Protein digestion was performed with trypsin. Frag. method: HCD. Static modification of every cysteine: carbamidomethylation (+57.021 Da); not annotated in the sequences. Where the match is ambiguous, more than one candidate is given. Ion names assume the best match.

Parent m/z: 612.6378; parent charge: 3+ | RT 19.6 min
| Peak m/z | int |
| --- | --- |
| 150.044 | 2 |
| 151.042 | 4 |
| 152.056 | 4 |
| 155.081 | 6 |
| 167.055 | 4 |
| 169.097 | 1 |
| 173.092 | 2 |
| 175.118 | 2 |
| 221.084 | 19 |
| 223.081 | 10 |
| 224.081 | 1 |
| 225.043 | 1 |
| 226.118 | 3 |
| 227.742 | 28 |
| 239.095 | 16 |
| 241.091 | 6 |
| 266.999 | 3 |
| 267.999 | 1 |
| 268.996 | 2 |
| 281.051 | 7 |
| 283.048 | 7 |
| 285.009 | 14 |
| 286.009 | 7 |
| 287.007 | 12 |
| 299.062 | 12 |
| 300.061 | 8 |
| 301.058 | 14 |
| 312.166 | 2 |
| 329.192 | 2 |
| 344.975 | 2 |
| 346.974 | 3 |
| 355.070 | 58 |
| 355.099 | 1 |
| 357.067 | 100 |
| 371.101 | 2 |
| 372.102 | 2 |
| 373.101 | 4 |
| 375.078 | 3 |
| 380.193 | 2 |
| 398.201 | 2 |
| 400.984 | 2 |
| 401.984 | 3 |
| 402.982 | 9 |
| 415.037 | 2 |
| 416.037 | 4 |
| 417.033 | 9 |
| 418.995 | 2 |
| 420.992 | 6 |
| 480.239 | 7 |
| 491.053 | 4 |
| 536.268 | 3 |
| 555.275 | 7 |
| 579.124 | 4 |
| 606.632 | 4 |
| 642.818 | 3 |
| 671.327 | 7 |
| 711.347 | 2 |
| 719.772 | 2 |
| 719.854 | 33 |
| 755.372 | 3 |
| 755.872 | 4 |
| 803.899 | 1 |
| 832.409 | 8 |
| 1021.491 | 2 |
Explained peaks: 155.081 [b2-H2O], 173.092 [b2], 175.118 [y1], 312.166 [y3-NH3], 329.192 [y3], 380.193 [b5-H2O], 398.201 [b5], 536.268 [y17 3+], 555.275 [y18 3+], 606.632 [prec-H2O 3+], 642.818 [y13 2+], 671.327 [y14 2+], 711.347 [y15-NH3 2+], 719.854 [y15 2+], 755.372 [y16 2+], 755.872 [y16 2+ 13C], 803.899 [y17 2+], 832.409 [y18 2+]
Putative peptide: ATGPAPGPSGDRETAAAPGR [highly likely, 90%]
Error: -0.3 ppm | Intensity explained: 18% | Observed mass: 1834.892 Da